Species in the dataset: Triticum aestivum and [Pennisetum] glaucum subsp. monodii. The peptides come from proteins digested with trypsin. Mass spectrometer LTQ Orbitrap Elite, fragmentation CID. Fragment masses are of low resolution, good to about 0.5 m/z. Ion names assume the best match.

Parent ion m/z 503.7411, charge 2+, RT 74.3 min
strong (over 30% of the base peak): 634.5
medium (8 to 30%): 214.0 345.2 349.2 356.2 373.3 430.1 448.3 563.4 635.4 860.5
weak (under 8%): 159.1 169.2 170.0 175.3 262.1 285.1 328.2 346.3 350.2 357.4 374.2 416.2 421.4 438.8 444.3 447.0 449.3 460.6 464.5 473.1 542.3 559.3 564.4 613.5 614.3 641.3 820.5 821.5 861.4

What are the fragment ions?
y(1) +R = 175.3, y(2) +S = 262.1, y(3) +S = 349.2, y(4) +V = 448.3, y(5) +D = 563.4, y(6) +A = 634.5, y(7) +W = 820.5, b(2) +WW = 373.3, b(3) +A = 444.3, b(4) +D = 559.3, b(2)-17 = 356.2, a(2) = 345.2, y(3)+i = 350.2, b(2)-17+i = 357.4, b(2)+i = 374.2, y(4)+i = 449.3, y(5)+i = 564.4, y(6)+i = 635.4, y(7)+i = 821.5

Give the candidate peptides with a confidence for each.
WWADVSSR
P(correct): 0.99

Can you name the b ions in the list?
b2, b3 and b4.